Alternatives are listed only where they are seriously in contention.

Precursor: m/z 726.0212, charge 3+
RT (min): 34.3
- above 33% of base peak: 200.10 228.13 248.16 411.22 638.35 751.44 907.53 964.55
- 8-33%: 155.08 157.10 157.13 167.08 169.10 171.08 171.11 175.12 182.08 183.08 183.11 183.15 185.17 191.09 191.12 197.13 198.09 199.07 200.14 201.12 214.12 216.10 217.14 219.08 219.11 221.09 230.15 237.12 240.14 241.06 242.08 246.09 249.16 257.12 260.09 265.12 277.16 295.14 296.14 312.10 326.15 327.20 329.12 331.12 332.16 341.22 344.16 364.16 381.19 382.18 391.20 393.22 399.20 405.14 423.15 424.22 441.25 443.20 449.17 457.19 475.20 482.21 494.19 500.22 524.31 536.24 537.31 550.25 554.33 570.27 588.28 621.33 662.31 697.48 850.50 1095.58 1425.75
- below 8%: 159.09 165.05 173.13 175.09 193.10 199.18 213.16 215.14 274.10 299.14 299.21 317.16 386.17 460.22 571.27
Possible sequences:
* GAQSMLYGSDAMGGVINIYTK | near certain
Elemental formula: C94H150N24O31S2 | Precursor mass error: +3.6 ppm | Intensity explained: 49% | Bonds covered: 13 of 20 | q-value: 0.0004 | Protein match: Putative Vitamin B12 transporter BtuB (NITMOv2_1830, A0A0K2GBC1) | Protein positions: 147-167 | Organism: Nitrospira moscoviensis | Stretches of unproven order: G1-Q3, Y7-A11, T20-K21
Ions assigned: internal GGV = 214.12; y2-H2O = 230.15; internal GSD-H2O = 242.08; internal MGG = 246.09; y2 = 248.16; b3 = 257.12; internal GSD = 260.09; internal SDA = 274.10; b4-H2O = 326.15; internal VIN = 327.20; internal GSDA = 331.12; internal SML = 332.16; internal INI = 341.22; b4 = 344.16; internal NIY = 391.20; y3-H2O = 393.22; internal SDAM = 405.14; y3 = 411.22; internal YGSD = 423.15; b5-H2O = 457.19; internal QSML = 460.22; b5 = 475.20; y4 = 524.31; b6-H2O = 570.27; b6 = 588.28; y5-NH3 = 621.33; y5 = 638.35; y6 = 751.44; y7 = 850.50; y8 = 907.53; y9 = 964.55; y10 = 1095.58

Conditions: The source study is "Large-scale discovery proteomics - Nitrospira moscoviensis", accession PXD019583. The biological source of the sample is Nitrospira moscoviensis. The protein sample was treated with trypsin for digestion. Acquired on Q Exactive.